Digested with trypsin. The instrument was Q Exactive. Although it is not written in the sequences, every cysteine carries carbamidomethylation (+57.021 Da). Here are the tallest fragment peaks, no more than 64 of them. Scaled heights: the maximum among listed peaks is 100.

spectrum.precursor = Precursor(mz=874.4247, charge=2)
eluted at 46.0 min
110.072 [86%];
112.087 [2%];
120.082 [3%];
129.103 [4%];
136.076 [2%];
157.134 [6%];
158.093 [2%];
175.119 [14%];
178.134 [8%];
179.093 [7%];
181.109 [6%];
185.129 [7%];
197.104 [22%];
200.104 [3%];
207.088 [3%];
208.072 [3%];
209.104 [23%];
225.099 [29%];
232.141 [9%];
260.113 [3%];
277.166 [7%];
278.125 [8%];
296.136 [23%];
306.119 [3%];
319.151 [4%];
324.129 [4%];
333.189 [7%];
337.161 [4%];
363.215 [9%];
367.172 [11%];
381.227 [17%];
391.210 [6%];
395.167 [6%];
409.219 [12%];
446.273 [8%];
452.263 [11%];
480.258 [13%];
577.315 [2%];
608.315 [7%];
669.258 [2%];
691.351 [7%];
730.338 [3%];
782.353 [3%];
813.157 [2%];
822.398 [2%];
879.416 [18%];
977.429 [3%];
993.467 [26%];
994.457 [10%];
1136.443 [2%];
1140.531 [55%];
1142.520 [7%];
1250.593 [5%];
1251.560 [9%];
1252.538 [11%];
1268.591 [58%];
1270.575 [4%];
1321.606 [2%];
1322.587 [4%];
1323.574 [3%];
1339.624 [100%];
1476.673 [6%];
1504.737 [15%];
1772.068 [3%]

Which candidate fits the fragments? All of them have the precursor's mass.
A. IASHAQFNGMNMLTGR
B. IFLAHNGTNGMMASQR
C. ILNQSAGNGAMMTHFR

A
Series b and y, matched ions: 18 for A, 1 for B and 1 for C.

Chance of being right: 99%
Annotation:
| m/z | ion |
|---|---|
| 1339.62 | y(12) |
| 110.07 | immonium H |
| 1268.59 | y(11) |
| 1140.53 | y(10) |
| 225.10 | SH internal |
| 993.47 | y(9) |
| 296.14 | ASH internal |
| 209.10 | HA internal |
| 197.10 | SH-28 internal |
| 879.42 | y(8) |
| 381.23 | a(4) |
| 175.12 | y(1) |
| 480.26 | b(5) |
| 409.22 | b(4) |
| 452.26 | a(5) |
| 367.17 | ASHA internal |
| 232.14 | y(2) |
| 1251.56 | y(11)-17 |
| 278.13 | ASH-18 internal |
| 446.27 | y(4) |
| 608.32 | b(6) |
| 185.13 | b(2) |
| 691.35 | y(6) |
| 333.19 | y(3) |
| 391.21 | b(4)-18 |
| 1476.67 | y(13) |
| 181.11 | HA-28 internal |
| 157.13 | a(2) |
| 1250.59 | y(11)-18 |
| 337.16 | HAQ internal |
| 1322.59 | y(12)-17 |
| 200.10 | AQ internal |
| 120.08 | immonium F |
| 782.35 | y(14)^2 |
| 207.09 | SH-18 internal |
| 730.34 | y(13)-17^2 |
| 158.09 | y(1)-17 |
| 1321.61 | y(12)-18 |
| 112.09 | immonium R-17 |
| 577.32 | y(5) |
| 822.40 | y(7) |